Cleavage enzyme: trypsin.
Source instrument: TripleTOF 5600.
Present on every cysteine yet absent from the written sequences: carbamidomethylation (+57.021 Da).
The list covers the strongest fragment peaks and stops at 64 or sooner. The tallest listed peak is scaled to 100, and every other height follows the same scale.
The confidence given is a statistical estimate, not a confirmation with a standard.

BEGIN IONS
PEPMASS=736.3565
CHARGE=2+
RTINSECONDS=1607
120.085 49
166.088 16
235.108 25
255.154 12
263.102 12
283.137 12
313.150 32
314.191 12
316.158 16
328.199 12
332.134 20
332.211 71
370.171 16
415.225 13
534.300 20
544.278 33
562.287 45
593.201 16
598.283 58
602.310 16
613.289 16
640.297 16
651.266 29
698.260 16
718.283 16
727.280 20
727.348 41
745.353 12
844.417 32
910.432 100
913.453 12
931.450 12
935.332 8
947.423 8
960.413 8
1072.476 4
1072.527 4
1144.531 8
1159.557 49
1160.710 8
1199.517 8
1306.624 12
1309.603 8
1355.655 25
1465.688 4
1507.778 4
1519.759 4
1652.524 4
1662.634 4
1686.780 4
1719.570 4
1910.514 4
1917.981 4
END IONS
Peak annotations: 166.088 y1 | 313.150 y2 | 370.171 internal PGQS | 415.225 b4 | 544.278 b5-H2O | 562.287 b5 | 598.283 internal PGQSID | 727.348 p-H2O 2+ | 844.417 b8 | 910.432 y8 | 913.453 b9-H2O | 931.450 b9 | 1144.531 y10 | 1159.557 b11 | 1306.624 b12
First choice: LVDSFPGQSIDFF [99%]
Measured neutral mass: 1470.698 Da